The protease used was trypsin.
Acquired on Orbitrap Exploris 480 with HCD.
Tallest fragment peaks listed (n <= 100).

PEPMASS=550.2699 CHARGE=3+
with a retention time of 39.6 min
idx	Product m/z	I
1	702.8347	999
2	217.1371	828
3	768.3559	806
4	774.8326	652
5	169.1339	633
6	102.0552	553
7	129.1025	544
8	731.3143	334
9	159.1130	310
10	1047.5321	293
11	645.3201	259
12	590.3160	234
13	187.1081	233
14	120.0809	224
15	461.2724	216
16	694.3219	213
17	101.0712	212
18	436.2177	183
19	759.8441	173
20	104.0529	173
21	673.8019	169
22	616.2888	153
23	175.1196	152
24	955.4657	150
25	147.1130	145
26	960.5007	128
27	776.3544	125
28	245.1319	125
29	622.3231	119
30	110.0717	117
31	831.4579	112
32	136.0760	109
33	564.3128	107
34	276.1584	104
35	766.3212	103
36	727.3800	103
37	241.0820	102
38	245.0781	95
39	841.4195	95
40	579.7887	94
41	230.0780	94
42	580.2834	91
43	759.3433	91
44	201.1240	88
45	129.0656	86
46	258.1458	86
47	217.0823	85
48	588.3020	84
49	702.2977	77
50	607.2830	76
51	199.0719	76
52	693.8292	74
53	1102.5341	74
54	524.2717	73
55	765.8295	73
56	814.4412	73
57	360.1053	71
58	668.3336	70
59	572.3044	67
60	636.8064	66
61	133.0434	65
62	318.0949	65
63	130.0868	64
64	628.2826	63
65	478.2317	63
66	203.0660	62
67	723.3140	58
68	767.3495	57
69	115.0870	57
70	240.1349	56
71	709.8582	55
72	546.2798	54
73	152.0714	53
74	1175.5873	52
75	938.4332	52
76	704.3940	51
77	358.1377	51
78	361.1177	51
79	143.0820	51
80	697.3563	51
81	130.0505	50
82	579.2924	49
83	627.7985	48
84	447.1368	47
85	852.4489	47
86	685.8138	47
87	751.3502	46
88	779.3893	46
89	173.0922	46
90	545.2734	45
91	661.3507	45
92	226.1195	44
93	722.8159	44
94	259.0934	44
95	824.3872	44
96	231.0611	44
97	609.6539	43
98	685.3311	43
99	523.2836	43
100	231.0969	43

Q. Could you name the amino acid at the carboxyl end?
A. K = lysine.

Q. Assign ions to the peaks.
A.
- 147.1130: y(1)
- 276.1584: y(2)
- 461.2724: y(4)
- 590.3160: y(5)
- 831.4579: y(7)
- 960.5007: y(8)
- 1047.5321: y(9)
- 524.2717: y(9) 2+
- 1175.5873: y(10)
- 588.3020: y(10) 2+
- 645.3201: y(11) 2+
- 702.8347: y(12) 2+
- 768.3559: y(13) 2+
- 245.1319: b(2)
- 129.1025: y(1)-H2O
- 130.0868: y(1)-NH3
- 258.1458: y(2)-H2O
- 572.3044: y(5)-H2O
- 579.2924: y(10)-H2O 2+
- 579.7887: y(10)-NH3 2+
- 636.8064: y(11)-NH3 2+
- 693.8292: y(12)-H2O 2+
- 694.3219: y(12)-NH3 2+
- 759.3433: y(13)-H2O 2+
- 759.8441: y(13)-NH3 2+
- 217.1371: a(2)
- 199.0719: int. SE-H2O
- 217.0823: int. SE
- 230.0780: int. DN
- 358.1377: int. DNQ
- 361.1177: int. MDN
- 101.0712: imm(Q)
- 102.0552: imm(E)
- 104.0529: imm(M)

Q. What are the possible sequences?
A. IMDNQSEQLEGKEK (high)

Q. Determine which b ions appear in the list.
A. b2.

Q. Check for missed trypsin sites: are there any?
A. Yes, 1; the enzyme did not cut after K12.